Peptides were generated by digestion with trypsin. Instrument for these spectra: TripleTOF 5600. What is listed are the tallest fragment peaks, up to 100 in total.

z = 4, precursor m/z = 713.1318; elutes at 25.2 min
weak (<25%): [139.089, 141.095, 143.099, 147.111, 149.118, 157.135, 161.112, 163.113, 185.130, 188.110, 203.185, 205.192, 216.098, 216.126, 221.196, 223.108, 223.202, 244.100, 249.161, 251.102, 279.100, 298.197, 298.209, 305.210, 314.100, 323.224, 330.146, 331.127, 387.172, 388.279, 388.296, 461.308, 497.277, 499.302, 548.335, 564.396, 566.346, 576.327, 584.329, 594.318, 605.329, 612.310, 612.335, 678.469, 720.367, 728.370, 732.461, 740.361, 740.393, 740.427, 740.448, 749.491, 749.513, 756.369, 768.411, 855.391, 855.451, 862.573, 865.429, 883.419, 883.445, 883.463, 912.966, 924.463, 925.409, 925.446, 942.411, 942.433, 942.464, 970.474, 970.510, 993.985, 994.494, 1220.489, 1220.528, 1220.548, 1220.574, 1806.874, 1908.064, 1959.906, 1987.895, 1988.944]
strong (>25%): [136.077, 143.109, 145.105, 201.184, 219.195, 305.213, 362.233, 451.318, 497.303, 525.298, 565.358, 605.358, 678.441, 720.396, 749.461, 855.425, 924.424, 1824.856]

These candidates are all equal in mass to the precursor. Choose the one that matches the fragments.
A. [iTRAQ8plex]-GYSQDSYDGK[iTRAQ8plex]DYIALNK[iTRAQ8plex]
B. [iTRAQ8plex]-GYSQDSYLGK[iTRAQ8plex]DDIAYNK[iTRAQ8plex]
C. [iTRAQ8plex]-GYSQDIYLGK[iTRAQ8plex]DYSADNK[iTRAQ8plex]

A
Matched b and y fragment ions: 15 for A, 9 for B and 7 for C.

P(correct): 99%
Fragment ions: 136.077 [Imm-Y] | 157.135 [internal-IA-CO] | 185.130 [internal-IA] | 216.098 [internal-SQ] | 223.108 [internal-YS-CO] | 251.102 [internal-YS] | 279.100 [internal-YD] | 298.209 [internal-IAL] | 305.213 [whole tag] | 331.127 [internal-SQD] | 362.233 [b1+] | 451.318 [y1+] | 497.303 [a2+] | 525.298 [b2+] | 548.335 [y2-NH3+] | 565.358 [y2+] | 584.329 [a3+] | 594.318 [b3-H2O+] | 605.358 [internal-DGK[iTRAQ8plex]] | 612.335 [b3+] | 678.441 [y3+] | 732.461 [y4-NH3+] | 740.393 [b4+] | 749.491 [y4+] | 855.425 [b5+] | 862.573 [y5+] | 924.424 [b6-H2O+] | 925.409 [b6-NH3+] | 942.433 [b6+] | 994.494 [b12++] | 1220.528 [b8+] | 1806.874 [b11-H2O+] | 1824.856 [b11+] | 1908.064 [y11+]